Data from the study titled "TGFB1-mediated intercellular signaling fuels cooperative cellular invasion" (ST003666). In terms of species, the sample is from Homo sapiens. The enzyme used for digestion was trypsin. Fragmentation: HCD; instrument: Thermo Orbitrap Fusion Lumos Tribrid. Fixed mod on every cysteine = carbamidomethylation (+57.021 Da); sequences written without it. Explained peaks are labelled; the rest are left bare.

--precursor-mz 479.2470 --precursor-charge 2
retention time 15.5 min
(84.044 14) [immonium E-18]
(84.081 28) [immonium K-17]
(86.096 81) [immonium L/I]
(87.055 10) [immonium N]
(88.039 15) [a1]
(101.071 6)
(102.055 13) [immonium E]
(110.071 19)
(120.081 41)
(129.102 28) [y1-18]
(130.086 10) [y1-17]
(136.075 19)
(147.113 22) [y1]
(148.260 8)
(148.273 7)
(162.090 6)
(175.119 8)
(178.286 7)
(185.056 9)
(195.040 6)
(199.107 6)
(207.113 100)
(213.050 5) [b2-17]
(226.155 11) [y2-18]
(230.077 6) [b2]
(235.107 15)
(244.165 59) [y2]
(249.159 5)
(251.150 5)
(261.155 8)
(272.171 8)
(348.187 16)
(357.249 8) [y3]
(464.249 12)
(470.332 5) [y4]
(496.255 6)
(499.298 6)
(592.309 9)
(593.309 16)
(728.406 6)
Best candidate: DNEELLPK
Certainty: 99%
Modifications: none; Mass error: -2.1 ppm; Matched intensity: 47%; Bonds covered: 5 of 7; Protein's organism: Homo sapiens; Termini: one end was not made by the enzyme